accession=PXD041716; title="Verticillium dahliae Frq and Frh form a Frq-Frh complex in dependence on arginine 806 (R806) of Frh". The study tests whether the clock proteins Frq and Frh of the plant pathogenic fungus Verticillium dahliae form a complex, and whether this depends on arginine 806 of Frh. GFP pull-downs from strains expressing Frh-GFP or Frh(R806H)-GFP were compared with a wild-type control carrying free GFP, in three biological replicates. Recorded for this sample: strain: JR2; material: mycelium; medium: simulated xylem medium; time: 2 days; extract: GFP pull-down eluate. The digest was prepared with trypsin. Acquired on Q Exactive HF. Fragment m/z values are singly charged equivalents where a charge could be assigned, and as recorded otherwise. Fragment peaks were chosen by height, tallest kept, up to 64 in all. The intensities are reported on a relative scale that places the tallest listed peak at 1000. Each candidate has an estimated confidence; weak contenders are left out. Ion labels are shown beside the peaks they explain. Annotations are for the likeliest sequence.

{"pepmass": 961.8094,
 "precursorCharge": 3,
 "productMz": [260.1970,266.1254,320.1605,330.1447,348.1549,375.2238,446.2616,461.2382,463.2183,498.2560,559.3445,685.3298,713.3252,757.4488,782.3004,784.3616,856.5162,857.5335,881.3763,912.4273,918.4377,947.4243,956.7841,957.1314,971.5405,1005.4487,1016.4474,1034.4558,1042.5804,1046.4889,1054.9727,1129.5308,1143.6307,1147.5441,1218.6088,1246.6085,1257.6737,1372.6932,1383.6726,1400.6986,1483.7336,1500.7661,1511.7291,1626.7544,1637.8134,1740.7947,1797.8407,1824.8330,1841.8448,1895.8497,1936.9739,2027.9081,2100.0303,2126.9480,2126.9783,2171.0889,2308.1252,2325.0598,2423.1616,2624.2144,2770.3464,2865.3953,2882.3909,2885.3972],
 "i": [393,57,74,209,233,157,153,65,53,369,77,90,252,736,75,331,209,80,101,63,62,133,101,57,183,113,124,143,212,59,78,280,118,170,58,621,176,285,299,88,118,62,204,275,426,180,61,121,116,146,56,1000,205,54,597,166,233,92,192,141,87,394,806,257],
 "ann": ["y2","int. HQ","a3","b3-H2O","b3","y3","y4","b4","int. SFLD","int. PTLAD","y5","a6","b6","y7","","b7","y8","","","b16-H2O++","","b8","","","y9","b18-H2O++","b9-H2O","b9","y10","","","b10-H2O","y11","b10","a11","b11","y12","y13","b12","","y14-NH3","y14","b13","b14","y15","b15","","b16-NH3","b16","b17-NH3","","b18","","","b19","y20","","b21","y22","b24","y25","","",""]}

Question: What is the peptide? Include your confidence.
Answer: [+42.0106]-ASFLDHAYSLVHQDNTADVPTLADLK (firm, 99%)

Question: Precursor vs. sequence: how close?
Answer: The theoretical m/z is 961.8102, which gives an error of -0.8 ppm.

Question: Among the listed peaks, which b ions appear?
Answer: b3, b4, b6, b7, b8, b9, b10, b11, b12, b13, b14, b15, b16, b18, b19, b21 and b24.